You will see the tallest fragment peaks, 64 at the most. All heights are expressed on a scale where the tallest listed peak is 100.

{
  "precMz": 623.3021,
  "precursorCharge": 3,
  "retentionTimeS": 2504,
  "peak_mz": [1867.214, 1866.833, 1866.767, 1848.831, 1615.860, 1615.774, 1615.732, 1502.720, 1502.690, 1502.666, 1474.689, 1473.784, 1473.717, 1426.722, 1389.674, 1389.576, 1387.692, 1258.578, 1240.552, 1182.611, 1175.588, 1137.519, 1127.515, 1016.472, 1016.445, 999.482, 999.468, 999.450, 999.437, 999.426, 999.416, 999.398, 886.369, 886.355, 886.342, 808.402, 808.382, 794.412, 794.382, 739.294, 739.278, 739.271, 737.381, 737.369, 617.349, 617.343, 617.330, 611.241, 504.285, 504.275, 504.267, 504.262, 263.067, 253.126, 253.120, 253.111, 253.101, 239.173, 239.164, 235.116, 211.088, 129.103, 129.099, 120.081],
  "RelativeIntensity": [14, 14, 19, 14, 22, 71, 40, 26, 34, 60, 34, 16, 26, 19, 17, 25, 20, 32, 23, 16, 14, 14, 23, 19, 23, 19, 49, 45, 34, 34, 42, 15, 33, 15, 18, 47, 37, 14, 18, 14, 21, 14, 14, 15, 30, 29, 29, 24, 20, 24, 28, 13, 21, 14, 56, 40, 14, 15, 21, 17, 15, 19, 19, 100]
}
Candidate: DM(ox)PHNQFIKMMIIFS
Probability correct: 0.99
PTMs: oxidation on M2
Theoretical neutral mass: 1866.8831 Da
Precursor mass error: +0.7 ppm
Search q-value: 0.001
From protein: Lysosomal-associated transmembrane protein 5 (LAPTM5, Q13571)
Residues the ladder does not order: D1-M2, P3-N5, F14-S15
Fragment annotation: 120.081 F immonium | 235.116 y2-H2O | 253.120 y2 | 263.067 b2 | 504.267 int IKMM | 611.241 b5 | 737.369 int PHNQFI | 739.278 b6 | 794.412 y13-H2O++ | 808.402 b13++ | 886.355 b7 | 999.437 b8 | 1127.515 b9 | 1240.552 b10-H2O | 1258.578 b10 | 1389.576 b11 | 1474.689 a12 | 1502.690 b12 | 1615.774 b13

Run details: organism=Homo sapiens. The sample: run type: fraction series; strain: IHW09013; material: HLA-homozygous B lymphoblastoid cells; medium: RPMI with 15% fetal bovine serum and sodium pyruvate; extract: HLA-DQ-bound peptides (SPVL3 antibody affinity eluate); fraction: RP-HPLC fraction 28. The samples were not digested with a protease. Acquired on TripleTOF 5600.